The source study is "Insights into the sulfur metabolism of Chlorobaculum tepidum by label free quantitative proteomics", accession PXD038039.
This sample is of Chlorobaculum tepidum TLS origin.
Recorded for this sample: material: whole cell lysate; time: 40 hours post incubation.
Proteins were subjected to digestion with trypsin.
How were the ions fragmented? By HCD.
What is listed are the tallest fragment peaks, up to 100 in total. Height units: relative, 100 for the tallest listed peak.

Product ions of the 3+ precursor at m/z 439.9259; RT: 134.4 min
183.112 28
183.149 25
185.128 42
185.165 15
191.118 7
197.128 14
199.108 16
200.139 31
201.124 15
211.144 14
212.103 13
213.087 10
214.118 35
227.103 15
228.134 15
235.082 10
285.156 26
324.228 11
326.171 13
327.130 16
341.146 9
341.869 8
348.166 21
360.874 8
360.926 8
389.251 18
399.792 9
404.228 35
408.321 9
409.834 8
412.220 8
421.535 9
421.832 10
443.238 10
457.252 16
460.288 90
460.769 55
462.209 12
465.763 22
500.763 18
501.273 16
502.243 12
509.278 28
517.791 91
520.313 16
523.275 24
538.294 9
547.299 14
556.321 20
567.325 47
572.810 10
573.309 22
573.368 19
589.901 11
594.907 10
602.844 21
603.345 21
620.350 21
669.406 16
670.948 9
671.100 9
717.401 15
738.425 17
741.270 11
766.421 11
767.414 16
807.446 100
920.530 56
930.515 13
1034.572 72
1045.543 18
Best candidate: LAVNID(-18.01)HIATLR, strong, 90%
Modifications: dehydration on D6; Molecular formula: C59H100N18O16; Error: -0.5 ppm; Explained intensity: 55%; Backbone bonds with an ion: 8 of 11; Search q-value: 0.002; Protein: Pyridoxine 5'-phosphate synthase (pdxJ, Q8KFJ5); Residues: 3-14
Peak labels: b2 = 185.128, internal NI-CO = 200.139, internal VN = 214.118, internal NI = 228.134, internal D(-18.01)H = 235.082, internal AVN = 285.156, internal ID(-18.01)H = 348.166, y3 = 389.251, y7²⁺ = 404.228, y4 = 460.288, y8²⁺ = 460.769, internal NID(-18.01)H = 462.209, y9-NH3²⁺ = 509.278, y9²⁺ = 517.791, y10²⁺ = 567.325, y5 = 573.368, y11²⁺ = 602.844, y11²⁺+i = 603.345, y7 = 807.446, y8 = 920.530, y9 = 1034.572